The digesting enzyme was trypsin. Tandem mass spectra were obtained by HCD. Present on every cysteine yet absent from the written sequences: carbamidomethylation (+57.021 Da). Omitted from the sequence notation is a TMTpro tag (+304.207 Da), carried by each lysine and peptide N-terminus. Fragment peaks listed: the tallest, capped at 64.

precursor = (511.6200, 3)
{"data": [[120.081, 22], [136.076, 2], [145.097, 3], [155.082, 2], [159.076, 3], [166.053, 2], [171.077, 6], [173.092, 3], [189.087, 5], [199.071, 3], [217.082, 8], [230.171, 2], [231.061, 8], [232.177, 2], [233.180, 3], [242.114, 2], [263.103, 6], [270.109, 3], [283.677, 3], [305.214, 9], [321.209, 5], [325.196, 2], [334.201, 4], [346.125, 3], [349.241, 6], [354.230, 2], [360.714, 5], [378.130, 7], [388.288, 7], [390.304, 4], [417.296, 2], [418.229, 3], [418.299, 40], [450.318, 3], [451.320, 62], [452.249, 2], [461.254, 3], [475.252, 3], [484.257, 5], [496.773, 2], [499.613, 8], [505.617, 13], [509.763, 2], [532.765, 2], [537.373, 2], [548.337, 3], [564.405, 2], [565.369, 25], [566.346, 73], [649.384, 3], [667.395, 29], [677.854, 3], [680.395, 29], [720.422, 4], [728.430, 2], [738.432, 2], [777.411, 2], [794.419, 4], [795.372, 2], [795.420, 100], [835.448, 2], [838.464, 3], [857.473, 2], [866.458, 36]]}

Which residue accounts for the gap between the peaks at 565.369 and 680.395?
It works out to 115.026, which fits aspartate (D) (residue mass 115.027).

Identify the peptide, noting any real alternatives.
LFDDATDK
Posterior probability: 0.99

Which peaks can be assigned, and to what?
imm. F at 120.081 | internal-AT-CO at 145.097 | internal-AT-H2O at 155.082 | internal-AT at 173.092 | internal-TD-CO at 189.087 | internal-TD-H2O at 199.071 | internal-TD at 217.082 | internal-DD at 231.061 | internal-FD at 263.103 | y2 2+ at 283.677 | cleaved tag at 305.214 | y3-H2O 2+ at 325.196 | y3 2+ at 334.201 | y4-H2O 2+ at 360.714 | internal-FDD at 378.130 | a1 at 390.304 | y5-H2O 2+ at 418.229 | b1 at 418.299 | y1 at 451.320 | p-H2O 3+ at 505.617 | a2 at 537.373 | y2-H2O at 548.337 | b2 at 565.369 | y2 at 566.346 | y3-H2O at 649.384 | y3 at 667.395 | b3 at 680.395 | y4-H2O at 720.422 | y4 at 738.432 | b4-H2O at 777.411 | b4 at 795.420 | y5-H2O at 835.448 | a5 at 838.464 | b5 at 866.458

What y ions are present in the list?
y1, y2, y3 and y4.